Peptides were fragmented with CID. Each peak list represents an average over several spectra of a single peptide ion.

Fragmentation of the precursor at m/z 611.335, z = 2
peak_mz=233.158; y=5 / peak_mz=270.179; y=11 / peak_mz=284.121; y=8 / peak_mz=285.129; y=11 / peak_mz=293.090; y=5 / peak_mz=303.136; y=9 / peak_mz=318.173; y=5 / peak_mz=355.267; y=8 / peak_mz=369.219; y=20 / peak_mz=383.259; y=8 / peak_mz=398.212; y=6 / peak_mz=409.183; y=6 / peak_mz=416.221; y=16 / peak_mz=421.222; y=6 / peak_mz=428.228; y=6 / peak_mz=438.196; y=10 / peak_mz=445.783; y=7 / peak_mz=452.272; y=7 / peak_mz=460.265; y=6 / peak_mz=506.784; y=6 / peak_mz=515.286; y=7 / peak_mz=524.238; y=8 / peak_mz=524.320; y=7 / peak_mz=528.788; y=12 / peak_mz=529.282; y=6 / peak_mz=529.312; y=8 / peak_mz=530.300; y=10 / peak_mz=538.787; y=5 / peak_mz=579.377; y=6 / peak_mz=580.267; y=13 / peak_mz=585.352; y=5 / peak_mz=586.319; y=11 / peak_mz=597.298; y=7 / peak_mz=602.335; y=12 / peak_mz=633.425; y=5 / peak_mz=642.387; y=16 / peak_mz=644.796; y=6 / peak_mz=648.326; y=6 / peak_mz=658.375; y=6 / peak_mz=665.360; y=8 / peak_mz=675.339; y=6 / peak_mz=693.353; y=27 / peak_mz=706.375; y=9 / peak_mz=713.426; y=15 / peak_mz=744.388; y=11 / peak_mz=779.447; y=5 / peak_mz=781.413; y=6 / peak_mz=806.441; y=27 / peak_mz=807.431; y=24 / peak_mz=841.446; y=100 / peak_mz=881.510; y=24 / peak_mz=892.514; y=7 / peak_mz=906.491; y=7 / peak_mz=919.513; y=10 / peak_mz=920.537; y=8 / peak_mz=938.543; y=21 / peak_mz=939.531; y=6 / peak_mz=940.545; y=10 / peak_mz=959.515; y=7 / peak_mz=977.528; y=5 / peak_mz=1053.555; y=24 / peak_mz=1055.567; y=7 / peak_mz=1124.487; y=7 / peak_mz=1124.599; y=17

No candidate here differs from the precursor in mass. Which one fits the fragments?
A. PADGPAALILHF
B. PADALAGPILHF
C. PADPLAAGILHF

A; PADGPAALILHF. For the b and y ions, the match counts are 16 for A, 11 for B and 12 for C.

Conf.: 99%
Peak labels: b3 = 284.12; y2-H2O = 285.13; y2 = 303.14; y3-H2O = 398.21; y3 = 416.22; b5 = 438.20; b11^2+ = 528.79; b11^2+ 13C = 529.28; y4 = 529.31; internal-PAALIL = 579.38; b7 = 580.27; precursor-H2O^2+ = 602.34; y5 = 642.39; a8 = 665.36; b8-H2O = 675.34; b8 = 693.35; y6 = 713.43; b9 = 806.44; b9 13C = 807.43; y8 = 881.51; b10 = 919.51; y9 = 938.54; y9 13C = 939.53; y10 = 1053.56; y11 = 1124.60